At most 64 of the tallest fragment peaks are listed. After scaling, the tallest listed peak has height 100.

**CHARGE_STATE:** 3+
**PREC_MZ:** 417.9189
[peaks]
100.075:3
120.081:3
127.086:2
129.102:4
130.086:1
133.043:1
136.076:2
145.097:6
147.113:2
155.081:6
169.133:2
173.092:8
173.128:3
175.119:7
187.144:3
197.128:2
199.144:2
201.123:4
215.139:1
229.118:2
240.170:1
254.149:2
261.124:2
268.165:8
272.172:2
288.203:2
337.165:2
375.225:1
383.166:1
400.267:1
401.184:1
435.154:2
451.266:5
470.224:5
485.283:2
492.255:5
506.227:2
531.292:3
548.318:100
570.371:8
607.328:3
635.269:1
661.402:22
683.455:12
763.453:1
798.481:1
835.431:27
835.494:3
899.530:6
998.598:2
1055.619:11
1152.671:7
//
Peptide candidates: {"VPGVTDIGLKPR": 0.99}
Mods: none
Elemental formula: C56H98N16O16
Theoretical neutral mass: 1250.7347 Da
Intensity explained: 22%
Bond coverage: 10 of 11
Observed mass: 1250.735 Da
Residues the ladder does not order: G8-L9
Peak assignments: {"175.12": "y1", "272.17": "y2", "400.27": "y3", "570.37": "y5", "683.46": "y6", "798.48": "y7", "899.53": "y8", "998.60": "y9", "1055.62": "y10", "1152.67": "y11", "197.13": "b2", "254.15": "b3", "169.13": "a2", "470.22": "internal PGVTD"}

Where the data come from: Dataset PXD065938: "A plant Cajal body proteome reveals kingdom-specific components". Biological source: Nicotiana benthamiana. Sample conditions: material: leaf nuclear fractions and isolated Cajal bodies; extract: fluorescence-activated sorted nuclei and particles, crosslink reversed; method: label-free, Orbitrap Exploris 480, top20 HCD; pooled peak list. The digest was prepared with trypsin. Where isotope peaks gave a fragment's charge, it was converted to its singly charged m/z.